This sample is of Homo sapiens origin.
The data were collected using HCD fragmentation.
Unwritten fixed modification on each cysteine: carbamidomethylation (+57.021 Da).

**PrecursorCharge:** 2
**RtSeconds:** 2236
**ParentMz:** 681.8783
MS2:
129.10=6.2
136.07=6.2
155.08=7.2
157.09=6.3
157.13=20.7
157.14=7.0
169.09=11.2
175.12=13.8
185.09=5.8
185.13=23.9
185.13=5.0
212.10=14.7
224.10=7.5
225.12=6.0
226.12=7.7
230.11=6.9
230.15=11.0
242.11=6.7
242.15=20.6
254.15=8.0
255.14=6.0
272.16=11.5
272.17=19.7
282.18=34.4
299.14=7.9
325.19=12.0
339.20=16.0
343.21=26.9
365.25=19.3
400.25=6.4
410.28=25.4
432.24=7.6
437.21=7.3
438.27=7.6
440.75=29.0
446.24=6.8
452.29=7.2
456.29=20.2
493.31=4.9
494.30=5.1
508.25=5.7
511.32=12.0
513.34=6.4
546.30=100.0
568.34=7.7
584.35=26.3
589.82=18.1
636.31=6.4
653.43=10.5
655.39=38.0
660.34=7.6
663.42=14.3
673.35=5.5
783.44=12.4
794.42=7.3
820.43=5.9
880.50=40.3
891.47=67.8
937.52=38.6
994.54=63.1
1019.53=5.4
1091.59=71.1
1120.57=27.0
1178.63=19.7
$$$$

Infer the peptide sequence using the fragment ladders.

Neutral mass 1361.742 Da (precursor m/z 681.8783, 2+).

y series read C-terminus first; origin at water plus a proton (19.018):
y1 175.12: +156.10 = R
y2 272.17: +97.05 = P
y3 343.21: +71.04 = A
y4 456.29: +113.08 = L/I
y5 584.35: +128.06 = Q
y6 655.39: +71.04 = A
y7 783.44: +128.05 = Q
y8 880.50: +97.06 = P
y9 937.52: +57.02 = G
y10 994.54: +57.02 = G
y12 1178.63: +184.09 = perhaps P + S (order unknown)
Whole peptide (MH+) minus the last y ion: 184.12 = perhaps A + L/I (order unknown)

Here is the b series, read from the N-terminus and starting from a proton (1.007):
b2 185.13: +184.12 = perhaps A + L/I (order unknown)
b3 272.16: +87.03 = S

Given the precursor mass, the b ion at 272.16 and the y ion at 994.54 break bonds that are 97.06 apart: P

Sequence with mass gaps: [gap 184.12]SPGGPQAQLAPR. Each L may be isoleucine.

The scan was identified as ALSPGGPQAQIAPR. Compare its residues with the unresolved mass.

184.12 = AL (calculated 184.121)
Whole peptide: calculated 1361.742 Da, measured 1361.742.

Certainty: 0.99
Marked peaks:
a2 157.13
y1 175.12
int(SP) 185.09
b2 185.13
int(PGG) 212.10
int(SPG-H2O) 224.10
int(PQ) 226.12
int(SPG) 242.11
int(QI) 242.15
b3-H2O 254.15
y2-NH3 255.14
b3 272.16
y2 272.17
int(IAP) 282.18
int(SPGG) 299.14
y3 343.21
y8-NH3^2 432.24
int(PGGPQ) 437.21
y8^2 440.75
y4 456.29
int(PGGPQA) 508.25
y11^2 546.30
y5 584.35
y12^2 589.82
y6 655.39
y7 783.44
y8 880.50
y9 937.52
y10 994.54
y12 1178.63